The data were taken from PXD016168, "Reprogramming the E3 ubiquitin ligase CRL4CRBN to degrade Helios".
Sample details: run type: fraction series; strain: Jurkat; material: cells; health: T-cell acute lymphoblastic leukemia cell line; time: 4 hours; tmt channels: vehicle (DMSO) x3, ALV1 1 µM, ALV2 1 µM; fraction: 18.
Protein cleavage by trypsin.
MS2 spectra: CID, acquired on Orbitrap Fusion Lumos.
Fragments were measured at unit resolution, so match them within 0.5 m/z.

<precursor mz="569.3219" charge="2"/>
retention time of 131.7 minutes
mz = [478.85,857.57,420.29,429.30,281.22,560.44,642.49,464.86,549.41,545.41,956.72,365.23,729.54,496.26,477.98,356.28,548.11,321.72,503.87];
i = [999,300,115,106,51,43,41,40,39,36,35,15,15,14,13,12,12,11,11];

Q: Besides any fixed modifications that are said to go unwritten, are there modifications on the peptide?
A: Yes. Reportable: a TMT 6/10/11-plex tag on the N-terminus.

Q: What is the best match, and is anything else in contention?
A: [TMT6plex]-IADISQVY (99%)

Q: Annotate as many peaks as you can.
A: y2+ +VY = 281.22, b4+ = 642.49, b5+ +S = 729.54, b6+ +Q = 857.57, b7+ +V = 956.72, precursor-H2O++ = 560.44

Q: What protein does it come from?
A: Proteasome subunit alpha type-6 (PSMA6, P60900), residues 118 to 125.